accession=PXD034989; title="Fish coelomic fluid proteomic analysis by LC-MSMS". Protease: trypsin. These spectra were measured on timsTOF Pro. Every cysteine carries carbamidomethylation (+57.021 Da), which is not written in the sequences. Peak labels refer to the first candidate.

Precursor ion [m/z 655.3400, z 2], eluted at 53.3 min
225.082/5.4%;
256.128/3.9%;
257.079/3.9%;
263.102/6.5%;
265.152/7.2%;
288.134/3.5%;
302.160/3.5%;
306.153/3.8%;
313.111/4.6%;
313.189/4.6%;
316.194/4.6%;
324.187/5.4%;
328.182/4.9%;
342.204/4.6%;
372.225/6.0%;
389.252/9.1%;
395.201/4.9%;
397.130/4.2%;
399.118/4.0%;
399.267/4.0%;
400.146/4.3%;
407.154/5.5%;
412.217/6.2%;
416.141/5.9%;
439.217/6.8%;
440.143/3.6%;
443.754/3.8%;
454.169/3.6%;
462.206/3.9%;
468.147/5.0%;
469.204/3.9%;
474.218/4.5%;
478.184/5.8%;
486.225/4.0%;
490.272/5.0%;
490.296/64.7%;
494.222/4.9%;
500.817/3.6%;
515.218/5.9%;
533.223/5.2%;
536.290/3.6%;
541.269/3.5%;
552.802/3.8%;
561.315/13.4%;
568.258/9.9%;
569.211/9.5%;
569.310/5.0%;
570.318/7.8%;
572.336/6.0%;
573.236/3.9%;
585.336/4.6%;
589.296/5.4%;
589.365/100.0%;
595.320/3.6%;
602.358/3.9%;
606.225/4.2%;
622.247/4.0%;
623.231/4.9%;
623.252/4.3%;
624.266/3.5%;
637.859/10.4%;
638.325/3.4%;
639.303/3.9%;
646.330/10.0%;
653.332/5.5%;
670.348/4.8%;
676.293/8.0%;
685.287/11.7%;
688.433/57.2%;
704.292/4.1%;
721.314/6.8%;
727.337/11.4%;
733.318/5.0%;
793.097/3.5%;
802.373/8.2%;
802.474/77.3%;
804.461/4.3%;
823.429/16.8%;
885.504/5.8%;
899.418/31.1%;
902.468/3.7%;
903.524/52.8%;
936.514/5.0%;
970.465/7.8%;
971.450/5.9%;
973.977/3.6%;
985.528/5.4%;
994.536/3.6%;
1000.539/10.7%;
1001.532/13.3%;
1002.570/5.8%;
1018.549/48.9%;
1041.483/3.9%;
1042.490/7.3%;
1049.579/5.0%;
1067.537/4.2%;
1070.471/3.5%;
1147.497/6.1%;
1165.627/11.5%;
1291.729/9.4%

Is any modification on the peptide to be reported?
None to report.

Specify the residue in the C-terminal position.
It is arginine (R).

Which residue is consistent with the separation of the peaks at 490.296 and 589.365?
The gap comes to 99.069. The residue that fits is valine (V), residue mass 99.068.

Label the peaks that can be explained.
internal FD	263.10
internal NVV	313.19
y3-NH3+	372.23
y3+	389.25
b4+	407.15
y8-NH3++	443.75
y4+	490.30
y5-NH3+	572.34
y5+	589.37
b6+	622.25
prec-H2O++	646.33
y6+	688.43
b7-NH3+	704.29
b7+	721.31
b8-H2O+	802.37
y7+	802.47
y8+	903.52
y9-H2O+	1000.54
y9-NH3+	1001.53
y9+	1018.55
y10+	1165.63

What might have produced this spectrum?
GSFDTNVVTLTR (very strong, 99%)
Another precursor seems to contribute: GIHSISIDLINK [z=2] - b4+ 395.20, b6+ 595.32, b8+ 823.43, b9+ 936.51